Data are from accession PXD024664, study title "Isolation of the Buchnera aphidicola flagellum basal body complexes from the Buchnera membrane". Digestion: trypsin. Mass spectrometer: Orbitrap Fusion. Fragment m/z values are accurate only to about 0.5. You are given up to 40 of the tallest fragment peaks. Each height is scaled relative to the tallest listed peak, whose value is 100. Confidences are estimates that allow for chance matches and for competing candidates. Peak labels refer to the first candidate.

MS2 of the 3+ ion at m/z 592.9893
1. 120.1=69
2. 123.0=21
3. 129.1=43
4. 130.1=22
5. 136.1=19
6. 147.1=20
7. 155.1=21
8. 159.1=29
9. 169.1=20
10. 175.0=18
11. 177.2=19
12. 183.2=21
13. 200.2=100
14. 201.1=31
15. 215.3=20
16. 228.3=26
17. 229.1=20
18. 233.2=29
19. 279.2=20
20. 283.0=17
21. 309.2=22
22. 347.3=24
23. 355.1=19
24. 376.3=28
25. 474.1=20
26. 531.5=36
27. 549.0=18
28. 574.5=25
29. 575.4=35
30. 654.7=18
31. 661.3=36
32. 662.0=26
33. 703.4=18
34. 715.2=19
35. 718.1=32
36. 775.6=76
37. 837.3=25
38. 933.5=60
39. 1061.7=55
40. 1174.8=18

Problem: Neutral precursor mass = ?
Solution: 1775.946 Da, found by subtracting 1.00728 from the m/z and multiplying the difference by 3.

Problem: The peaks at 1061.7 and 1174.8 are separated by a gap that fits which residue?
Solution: A gap of 113.1 fits leucine or isoleucine (L/I), residue mass 113.1.

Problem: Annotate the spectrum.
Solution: [(200.2, "a2"), (775.6, "y13^2"), (120.1, "Imm-F"), (933.5, "y8"), (1061.7, "y9"), (129.1, "y1-H2O"), (531.5, "y9^2"), (661.3, "y11^2"), (575.4, "a5"), (718.1, "y12^2"), (159.1, "Imm-W"), (228.3, "b2 or y2-H2O"), (347.3, "y3"), (147.1, "y1"), (1174.8, "y10"), (703.4, "y6")]

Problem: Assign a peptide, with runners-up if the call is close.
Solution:
  NLDLFIKDDGWLTVK, probability 0.99